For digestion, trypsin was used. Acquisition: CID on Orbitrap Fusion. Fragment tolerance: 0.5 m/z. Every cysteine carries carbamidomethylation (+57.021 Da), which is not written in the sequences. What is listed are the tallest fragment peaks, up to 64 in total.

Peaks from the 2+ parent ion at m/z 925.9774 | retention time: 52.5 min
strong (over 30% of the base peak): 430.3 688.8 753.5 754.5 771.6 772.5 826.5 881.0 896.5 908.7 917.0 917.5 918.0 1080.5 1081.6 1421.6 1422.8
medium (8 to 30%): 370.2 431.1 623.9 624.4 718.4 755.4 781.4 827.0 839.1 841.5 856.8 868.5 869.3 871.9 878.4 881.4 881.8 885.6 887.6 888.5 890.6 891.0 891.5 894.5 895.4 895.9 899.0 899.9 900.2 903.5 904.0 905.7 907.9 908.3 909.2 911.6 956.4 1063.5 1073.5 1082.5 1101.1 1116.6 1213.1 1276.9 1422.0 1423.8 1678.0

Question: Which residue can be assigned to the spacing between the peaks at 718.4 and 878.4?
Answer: Gap of 160.0 observed, consistent with residue mass 160.0 for cysteine (C) with carbamidomethylation.

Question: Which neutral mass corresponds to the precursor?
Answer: It is 1849.940 Da, since (m/z − 1.00728) × 2 gives that value.

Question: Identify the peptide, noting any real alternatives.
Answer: AKFEELCSDLLDRVR, near certain

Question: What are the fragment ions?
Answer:
ion	m/z
y3	430.3
y6	771.6
y10^2+	623.9
y11^2+	688.8
y13^2+	826.5
y14^2+	890.6
b6	718.4
b7	878.4
b9	1080.5
b12	1421.6
b14^2+	839.1
y7-H2O	868.5
y9-NH3	1116.6
b9-NH3	1063.5
precursor-H2O^2+	917.0
y3 M+1	431.1
y6 M+1	772.5

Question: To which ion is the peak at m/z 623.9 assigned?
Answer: The annotation at m/z 623.9 is y10^2+, which stands for the last 10 residues (LCSDLLDRVR), charge 2+.

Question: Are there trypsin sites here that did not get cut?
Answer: 2, C-terminal to K2 and R13.

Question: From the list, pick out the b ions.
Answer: b6, b7, b9, b12 and b14.

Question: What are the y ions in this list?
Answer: y3, y6, y10, y11, y13 and y14.